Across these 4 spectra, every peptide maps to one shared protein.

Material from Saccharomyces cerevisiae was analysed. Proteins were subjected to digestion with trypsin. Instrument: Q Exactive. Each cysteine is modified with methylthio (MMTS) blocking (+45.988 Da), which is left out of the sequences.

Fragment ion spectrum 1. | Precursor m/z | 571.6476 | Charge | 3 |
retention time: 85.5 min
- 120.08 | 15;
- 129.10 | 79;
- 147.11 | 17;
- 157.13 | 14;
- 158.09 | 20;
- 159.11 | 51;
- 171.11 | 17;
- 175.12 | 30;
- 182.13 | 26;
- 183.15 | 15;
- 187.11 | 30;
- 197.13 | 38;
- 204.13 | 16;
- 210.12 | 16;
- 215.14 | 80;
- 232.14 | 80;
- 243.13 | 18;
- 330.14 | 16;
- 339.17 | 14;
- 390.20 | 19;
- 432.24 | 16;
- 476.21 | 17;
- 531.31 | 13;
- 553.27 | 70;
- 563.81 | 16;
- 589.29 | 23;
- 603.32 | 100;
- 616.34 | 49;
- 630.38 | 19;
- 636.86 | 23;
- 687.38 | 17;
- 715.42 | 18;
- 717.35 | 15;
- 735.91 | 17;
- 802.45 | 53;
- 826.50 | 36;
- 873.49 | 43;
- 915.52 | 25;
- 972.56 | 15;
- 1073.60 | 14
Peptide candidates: {"ELPTAQTVAAKPSPFR": "99%"}
Interpreted peaks: y5 603.32, a2 215.14, y7 802.45, y8 873.49, y1 175.12, y12^2 636.86, y1-17 158.09, b2 243.13, y13^2 687.38, y14^2 735.91, y3^2 210.12, imm F 120.08, y9 972.56, y10 1073.60

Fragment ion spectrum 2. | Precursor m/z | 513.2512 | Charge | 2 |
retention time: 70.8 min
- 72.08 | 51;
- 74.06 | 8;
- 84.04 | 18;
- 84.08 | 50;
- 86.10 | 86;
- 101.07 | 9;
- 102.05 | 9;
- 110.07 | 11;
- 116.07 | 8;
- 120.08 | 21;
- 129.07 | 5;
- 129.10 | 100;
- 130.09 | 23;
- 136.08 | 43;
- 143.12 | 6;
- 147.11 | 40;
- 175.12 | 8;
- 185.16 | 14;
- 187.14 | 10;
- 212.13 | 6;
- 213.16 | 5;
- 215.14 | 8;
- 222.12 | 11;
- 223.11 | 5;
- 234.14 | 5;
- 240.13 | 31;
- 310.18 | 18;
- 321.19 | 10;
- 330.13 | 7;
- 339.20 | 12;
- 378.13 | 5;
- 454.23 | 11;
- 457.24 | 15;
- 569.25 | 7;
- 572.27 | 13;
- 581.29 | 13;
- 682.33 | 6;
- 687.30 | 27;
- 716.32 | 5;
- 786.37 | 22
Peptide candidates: {"(-17.03)-QKVDDFYK": "99%"}
Interpreted peaks: y1-18 129.10, imm V 72.08, imm K-17 84.08, imm Y 136.08, y1 147.11, b2 240.13, y5 687.30, y1-17 130.09, y6 786.37, imm F 120.08, y2 310.18, a1 84.04, y3 457.24, y4 572.27, b3 339.20, b2-18 222.12, b4 454.23, b3-18 321.19, imm Q 101.07, b5 569.25, internal VDD 330.13, internal DDF 378.13, b6 716.32, b2-17 223.11

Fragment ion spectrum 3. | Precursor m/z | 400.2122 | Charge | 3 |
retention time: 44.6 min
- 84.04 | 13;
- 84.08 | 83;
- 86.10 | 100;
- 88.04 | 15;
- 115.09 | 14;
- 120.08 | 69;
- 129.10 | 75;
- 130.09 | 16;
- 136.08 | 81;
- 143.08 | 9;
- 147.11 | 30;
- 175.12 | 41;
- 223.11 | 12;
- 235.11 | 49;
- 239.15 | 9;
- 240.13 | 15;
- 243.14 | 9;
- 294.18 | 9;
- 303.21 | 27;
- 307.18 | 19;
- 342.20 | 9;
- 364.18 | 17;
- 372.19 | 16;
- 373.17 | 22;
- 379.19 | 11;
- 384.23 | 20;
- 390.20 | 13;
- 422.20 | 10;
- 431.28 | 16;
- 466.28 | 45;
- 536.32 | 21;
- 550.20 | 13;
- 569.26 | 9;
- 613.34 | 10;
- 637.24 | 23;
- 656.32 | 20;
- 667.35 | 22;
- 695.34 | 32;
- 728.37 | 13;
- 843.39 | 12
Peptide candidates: {"QKVDDFYKR": "99%"}
Interpreted peaks: imm K-17 84.08, imm Y 136.08, b2-18^2 120.08, y3 466.28, y1 175.12, y2 303.21, y4^2 307.18, b2-17 240.13, imm D 88.04, y5 728.37, imm Q-17 84.04, y6 843.39, y4 613.34, y6^2 422.20, b2-18 239.15, b5-17 569.26

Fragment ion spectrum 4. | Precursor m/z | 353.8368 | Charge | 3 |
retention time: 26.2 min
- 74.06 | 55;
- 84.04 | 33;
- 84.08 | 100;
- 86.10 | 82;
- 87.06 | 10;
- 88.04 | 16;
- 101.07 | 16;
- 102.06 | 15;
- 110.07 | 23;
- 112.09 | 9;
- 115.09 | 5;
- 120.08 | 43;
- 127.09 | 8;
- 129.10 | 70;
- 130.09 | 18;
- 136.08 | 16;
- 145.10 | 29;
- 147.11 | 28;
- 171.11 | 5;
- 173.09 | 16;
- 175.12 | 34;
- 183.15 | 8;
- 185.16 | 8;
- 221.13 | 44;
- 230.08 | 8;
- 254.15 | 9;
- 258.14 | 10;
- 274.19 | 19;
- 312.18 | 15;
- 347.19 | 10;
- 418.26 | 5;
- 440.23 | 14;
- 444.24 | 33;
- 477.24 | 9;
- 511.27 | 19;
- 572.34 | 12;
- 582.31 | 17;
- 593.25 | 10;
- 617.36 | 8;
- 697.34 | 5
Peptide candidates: {"TFNDAAQHR": "99%"}
Interpreted peaks: a1 74.06, a2 221.13, imm F 120.08, y1 175.12, imm Q-17 84.04, imm H 110.07, y4 511.27, y5 582.31, imm D 88.04, imm Q 101.07, y2 312.18, y3 440.23, imm N 87.06, imm R-17 112.09, y6 697.34

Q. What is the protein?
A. Low-affinity phosphate transporter PHO90 (PHO90, P39535).

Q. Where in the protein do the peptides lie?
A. ELPTAQTVAAKPSPFR (90-105), QKVDDFYK (148-155), QKVDDFYKR (148-156), TFNDAAQHR (432-440).

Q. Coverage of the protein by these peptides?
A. 34 of the 881 residues, or 4%.